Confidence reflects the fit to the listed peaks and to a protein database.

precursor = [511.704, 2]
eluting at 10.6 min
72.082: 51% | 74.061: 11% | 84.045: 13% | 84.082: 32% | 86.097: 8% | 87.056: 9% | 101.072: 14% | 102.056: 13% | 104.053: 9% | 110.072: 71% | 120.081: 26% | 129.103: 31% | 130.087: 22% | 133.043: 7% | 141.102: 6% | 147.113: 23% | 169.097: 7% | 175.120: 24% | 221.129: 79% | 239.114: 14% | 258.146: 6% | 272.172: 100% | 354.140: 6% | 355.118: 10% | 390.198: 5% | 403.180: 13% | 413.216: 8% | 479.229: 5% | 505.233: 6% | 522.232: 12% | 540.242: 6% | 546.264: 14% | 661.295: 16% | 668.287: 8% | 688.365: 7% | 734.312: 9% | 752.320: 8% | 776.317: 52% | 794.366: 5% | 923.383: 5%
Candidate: C(cam)GHYDNEK - 0.99
Modified residues: carbamidomethylation on C1
Elemental formula: C41H59N13O16S
Matched intensity: 35%
Backbone bonds with an ion: 5 of 7
Neutral mass: 1021.393 Da
Termini: one end was not made by the enzyme
Residues whose order the peaks leave open: C1-G2, N6-E7
Peak assignments: 84.045: imm(E-H2O) | 84.082: imm(K-NH3) | 87.056: imm(N) | 102.056: imm(E) | 110.072: imm(H) | 129.103: y1-H2O | 130.087: y1-NH3 | 133.043: a1 | 147.113: y1 | 258.146: y2-H2O | 355.118: b3 | 390.198: y3 | 403.180: y6(2+) | 505.233: y4 | 668.287: y5

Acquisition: Proteolysis was carried out with trypsin. How were the ions fragmented? By HCD.